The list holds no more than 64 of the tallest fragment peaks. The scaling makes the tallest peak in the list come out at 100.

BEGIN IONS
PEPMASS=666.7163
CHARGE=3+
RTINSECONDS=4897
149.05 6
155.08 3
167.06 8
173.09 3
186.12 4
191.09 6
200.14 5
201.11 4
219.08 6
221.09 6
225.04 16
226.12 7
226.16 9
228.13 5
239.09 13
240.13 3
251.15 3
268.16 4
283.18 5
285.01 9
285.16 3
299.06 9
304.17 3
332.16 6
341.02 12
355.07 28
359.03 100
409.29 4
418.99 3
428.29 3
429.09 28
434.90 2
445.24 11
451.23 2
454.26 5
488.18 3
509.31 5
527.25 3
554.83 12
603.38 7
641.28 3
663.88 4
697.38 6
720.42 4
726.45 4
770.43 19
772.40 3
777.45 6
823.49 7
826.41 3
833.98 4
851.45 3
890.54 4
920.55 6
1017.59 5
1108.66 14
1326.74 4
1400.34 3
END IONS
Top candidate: M[Oxidation]ALLNIFAPKLPHLFTR
Probability: 0.90
Modifications: oxidation on M1
Chemical formula: C95H152N24O21S
Precursor mass error: -0.7 ppm
Share of listed intensity explained: 22%
Bond coverage: 7 of 16
Organism: Mus musculus
Fragment ions: 155.08 b(2)-64, 191.09 a(2), 219.08 b(2), 268.16 b(3)-64, 304.17 a(3), 332.16 b(3), 445.24 b(4), 554.83 y(9)^2+, 663.88 y(11)^2+, 720.42 y(12)^2+, 770.43 y(6), 777.45 y(13)^2+, 890.54 y(15)^2+, 1108.66 y(9), 1326.74 y(11)

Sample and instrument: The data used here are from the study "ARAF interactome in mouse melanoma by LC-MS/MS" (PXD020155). Species: Mus musculus. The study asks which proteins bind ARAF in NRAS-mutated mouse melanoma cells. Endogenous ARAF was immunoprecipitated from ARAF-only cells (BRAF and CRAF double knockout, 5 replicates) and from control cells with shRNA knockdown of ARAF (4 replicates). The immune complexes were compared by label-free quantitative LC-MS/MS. Sample conditions: strain: NRAS-mutated mouse melanoma cells; material: cultured melanoma cells; medium: HAM F-12 with 10% fetal bovine serum; extract: anti-ARAF immunoprecipitation, on-bead tryptic digest. Enzyme used for proteolysis: trypsin. Fragmentation was carried out by HCD, with Q Exactive HF-X as the instrument.